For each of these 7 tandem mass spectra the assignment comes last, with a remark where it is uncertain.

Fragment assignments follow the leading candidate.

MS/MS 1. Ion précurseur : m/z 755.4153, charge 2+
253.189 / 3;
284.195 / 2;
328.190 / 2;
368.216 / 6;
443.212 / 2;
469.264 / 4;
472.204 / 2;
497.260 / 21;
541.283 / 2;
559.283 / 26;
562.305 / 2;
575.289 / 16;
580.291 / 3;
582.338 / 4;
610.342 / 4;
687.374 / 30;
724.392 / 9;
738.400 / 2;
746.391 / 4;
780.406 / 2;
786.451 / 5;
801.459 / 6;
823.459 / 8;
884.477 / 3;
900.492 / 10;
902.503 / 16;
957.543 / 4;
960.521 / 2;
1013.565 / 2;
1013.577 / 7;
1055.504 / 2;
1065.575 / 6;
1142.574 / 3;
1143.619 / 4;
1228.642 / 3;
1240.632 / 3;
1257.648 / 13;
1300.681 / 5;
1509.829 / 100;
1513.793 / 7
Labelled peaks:
559.283: y5
687.374: y6
786.451: y7
900.492: y8
1013.577: y9
1257.648: y11
253.189: b2
368.216: b3
497.260: b4
610.342: b5
724.392: b6
823.459: b7
541.283: y5-H2O
1240.632: y11-NH3
469.264: a4
1509.829: parent
472.204: internal DELN
Assignment: (+26)-IIDELNVKPEGTR
Certainty: 85%
Competing matches: something else, probability 15%
Matched intensity: 71%
Source protein: Collagen alpha-3(VI) chain (COL6A3, P12111)

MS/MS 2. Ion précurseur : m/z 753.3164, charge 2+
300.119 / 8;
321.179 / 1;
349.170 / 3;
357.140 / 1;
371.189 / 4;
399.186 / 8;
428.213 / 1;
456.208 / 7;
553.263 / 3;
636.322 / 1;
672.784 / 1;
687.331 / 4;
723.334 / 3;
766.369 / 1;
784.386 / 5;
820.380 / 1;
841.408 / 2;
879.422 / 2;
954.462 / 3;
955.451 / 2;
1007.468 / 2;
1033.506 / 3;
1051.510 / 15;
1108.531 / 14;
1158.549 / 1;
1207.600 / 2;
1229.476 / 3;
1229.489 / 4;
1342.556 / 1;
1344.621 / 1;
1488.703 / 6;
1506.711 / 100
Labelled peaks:
321.179: y3
636.322: y6
1007.468: y9
1229.476: y10
1342.556: y11
Assignment: YIC(cys)ENQDSISSK
Certainty: 40%
Competing matches: something else, probability 60%

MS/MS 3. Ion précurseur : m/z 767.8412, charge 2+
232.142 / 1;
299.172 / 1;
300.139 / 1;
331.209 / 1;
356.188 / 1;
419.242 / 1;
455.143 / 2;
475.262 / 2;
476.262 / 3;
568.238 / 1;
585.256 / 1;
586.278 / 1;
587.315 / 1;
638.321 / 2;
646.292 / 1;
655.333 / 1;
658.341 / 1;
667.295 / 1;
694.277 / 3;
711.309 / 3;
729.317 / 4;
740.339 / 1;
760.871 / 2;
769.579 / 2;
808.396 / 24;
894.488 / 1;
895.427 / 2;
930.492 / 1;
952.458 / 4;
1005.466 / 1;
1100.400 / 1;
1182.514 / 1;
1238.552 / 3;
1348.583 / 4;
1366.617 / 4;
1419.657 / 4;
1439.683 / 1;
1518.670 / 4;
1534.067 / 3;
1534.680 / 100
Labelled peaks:
587.315: y5
1419.657: y12
1534.680: parent
Assignment: DTHDQLSEPSEVR, carrying a sodium ion in place of a proton (+21.982 Da) at an undetermined site
Certainty: 35%
Competing matches: something else, probability 65%

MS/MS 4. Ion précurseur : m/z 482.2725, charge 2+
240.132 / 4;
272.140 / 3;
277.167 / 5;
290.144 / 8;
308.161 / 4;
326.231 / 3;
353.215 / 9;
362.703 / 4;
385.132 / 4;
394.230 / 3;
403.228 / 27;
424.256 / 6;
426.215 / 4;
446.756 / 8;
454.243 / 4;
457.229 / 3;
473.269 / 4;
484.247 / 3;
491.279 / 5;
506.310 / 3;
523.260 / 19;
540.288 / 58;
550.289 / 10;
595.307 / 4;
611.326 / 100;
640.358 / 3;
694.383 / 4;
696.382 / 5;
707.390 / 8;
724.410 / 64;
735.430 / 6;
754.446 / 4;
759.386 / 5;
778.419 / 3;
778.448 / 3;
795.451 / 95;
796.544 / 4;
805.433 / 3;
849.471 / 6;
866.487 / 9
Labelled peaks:
290.144: y2
403.228: y3
540.288: y4
611.326: y5
724.410: y6
362.703: y6²⁺
795.451: y7
866.487: y8
240.132: b3
353.215: b4
424.256: b5
272.140: y2-H2O
523.260: y4-NH3
707.390: y6-NH3
778.419: y7-NH3
849.471: y8-NH3
473.269: parent-H2O²⁺
Assignment: (+26)-AAALAHLDR
Certainty: 85%
Competing matches: something else, probability 15%
Matched intensity: 81%

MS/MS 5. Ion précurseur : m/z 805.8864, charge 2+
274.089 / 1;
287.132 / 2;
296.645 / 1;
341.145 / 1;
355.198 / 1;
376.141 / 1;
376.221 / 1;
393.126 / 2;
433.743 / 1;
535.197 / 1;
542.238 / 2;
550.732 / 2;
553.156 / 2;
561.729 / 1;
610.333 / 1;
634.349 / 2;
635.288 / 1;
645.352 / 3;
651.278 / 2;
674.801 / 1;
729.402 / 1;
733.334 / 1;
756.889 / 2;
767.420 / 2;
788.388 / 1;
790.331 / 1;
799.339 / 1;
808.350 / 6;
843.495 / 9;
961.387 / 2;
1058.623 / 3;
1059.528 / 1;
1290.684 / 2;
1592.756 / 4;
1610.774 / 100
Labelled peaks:
376.221: y4
843.495: y9
1058.623: y11
645.352: y13²⁺
393.126: b3
553.156: b4
729.402: y8-NH3
961.387: b8-NH3
1610.774: parent
Assignment: C(cys)VAC(cam)SKPISGLTGAK
Certainty: 40%
Competing matches: something else, probability 60%

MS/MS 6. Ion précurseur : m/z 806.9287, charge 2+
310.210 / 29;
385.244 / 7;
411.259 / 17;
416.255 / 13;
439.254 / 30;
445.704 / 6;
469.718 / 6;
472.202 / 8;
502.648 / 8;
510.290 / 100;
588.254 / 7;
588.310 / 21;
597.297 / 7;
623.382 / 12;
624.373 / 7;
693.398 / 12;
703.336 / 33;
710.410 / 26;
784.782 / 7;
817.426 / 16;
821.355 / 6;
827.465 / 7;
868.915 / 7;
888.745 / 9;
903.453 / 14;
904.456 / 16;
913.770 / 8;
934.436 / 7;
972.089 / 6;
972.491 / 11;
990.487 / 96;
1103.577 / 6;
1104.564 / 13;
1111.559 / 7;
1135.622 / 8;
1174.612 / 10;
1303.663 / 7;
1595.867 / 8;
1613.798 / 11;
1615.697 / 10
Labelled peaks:
416.255: y4
588.310: y6
703.336: y7
903.453: y9
990.487: y10
1103.577: y11
1174.612: y12
1303.663: y13
310.210: b3
439.254: b4
510.290: b5
623.382: b6
710.410: b7
972.491: y10-H2O
411.259: a4
Assignment: (+26)-LAVEALSSLDGDLAGR
Certainty: 90%
Matched intensity: 67%
Source protein: Creatine kinase B-type (CKB, P12277)

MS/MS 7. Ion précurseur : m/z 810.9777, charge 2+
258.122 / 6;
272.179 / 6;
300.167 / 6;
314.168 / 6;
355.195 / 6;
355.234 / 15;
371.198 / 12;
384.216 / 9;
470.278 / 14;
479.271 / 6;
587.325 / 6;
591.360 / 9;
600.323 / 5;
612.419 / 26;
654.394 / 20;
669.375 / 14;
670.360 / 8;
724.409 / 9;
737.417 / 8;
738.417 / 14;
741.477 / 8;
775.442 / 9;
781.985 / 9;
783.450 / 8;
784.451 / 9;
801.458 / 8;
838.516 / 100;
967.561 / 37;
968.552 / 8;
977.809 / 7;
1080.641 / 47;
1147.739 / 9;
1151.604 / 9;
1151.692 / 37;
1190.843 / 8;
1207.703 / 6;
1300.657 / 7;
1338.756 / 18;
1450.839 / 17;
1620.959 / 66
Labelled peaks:
612.419: y5
838.516: y7
967.561: y8
1080.641: y9
1151.692: y10
669.375: y11²⁺
1450.839: y12
470.278: b4
654.394: b6
783.450: b7
258.122: internal WA
355.195: internal PEK
Assignment: GLLWALEPEKPLVR
Certainty: 99%
Matched intensity: 53%

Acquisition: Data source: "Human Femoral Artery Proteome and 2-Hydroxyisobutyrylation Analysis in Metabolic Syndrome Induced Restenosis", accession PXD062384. Sample origin: Homo sapiens. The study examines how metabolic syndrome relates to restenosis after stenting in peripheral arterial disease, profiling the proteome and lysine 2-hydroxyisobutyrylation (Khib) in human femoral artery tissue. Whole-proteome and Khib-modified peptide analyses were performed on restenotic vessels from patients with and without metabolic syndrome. The protease here was trypsin. The instrument used was timsTOF Pro. These are deconvoluted peaks, so an ion of higher charge, the precursor included, can appear at its 1+ m/z.